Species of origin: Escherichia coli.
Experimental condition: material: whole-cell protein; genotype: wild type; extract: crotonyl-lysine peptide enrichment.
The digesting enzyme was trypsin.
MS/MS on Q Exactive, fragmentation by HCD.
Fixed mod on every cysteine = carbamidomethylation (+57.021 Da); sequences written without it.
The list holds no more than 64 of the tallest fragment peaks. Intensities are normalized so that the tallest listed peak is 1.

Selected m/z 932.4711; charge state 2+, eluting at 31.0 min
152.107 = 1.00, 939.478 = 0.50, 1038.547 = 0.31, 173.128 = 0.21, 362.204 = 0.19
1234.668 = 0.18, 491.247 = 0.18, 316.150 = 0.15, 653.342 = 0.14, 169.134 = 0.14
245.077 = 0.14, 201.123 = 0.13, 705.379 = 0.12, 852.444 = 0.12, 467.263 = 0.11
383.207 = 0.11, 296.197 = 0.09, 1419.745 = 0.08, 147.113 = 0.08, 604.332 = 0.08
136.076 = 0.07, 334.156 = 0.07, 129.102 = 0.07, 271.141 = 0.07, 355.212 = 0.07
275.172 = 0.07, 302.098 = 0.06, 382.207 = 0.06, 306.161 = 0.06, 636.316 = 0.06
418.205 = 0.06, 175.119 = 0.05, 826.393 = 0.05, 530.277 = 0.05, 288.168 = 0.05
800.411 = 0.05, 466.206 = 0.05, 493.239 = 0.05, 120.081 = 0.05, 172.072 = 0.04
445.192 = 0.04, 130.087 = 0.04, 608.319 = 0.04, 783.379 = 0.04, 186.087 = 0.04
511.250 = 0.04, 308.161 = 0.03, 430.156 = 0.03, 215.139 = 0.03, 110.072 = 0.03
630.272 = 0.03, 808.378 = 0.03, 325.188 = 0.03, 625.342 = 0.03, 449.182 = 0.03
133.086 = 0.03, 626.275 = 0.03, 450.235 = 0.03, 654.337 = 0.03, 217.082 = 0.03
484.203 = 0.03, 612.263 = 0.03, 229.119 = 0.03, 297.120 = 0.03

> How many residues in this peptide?
It contains 17 residues.

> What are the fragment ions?
  147.113 y1 +K
  275.172 y3 +GA
  362.204 y4 +S
  491.247 y5 +E
  604.332 y6 +I
  705.379 y7 +T
  852.444 y8 +F
  939.478 y9 +S
  1038.547 y10 +V
  1234.668 y11 +K[+68.0262]
  1419.745 y13 +GQ
  201.123 b2 +SL
  316.150 b3 +D
  445.192 b4 +E
  630.272 b6 +GQ
  826.393 b7 +K[+68.0262]
  129.102 y1-18
  130.087 y1-17
  484.203 b5-18
  612.263 b6-18
  808.378 b7-18
  173.128 a2
  186.087 int. GQ
  215.139 int. TI
  217.082 int. ES
  229.119 int. LD
  245.077 int. DE
  296.197 int. K[+68.0262]V
  302.098 int. DEG
  325.188 int. QK[+68.0262]
  382.207 int. GQK[+68.0262]
  430.156 int. DEGQ
  511.250 int. EGQK[+68.0262]
  120.081 imm. F

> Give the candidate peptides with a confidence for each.
SLDEGQK[+68.0262]VSFTIESGAK 99%

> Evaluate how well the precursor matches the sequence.
Theory gives m/z 932.4704; the error is then +0.8 ppm.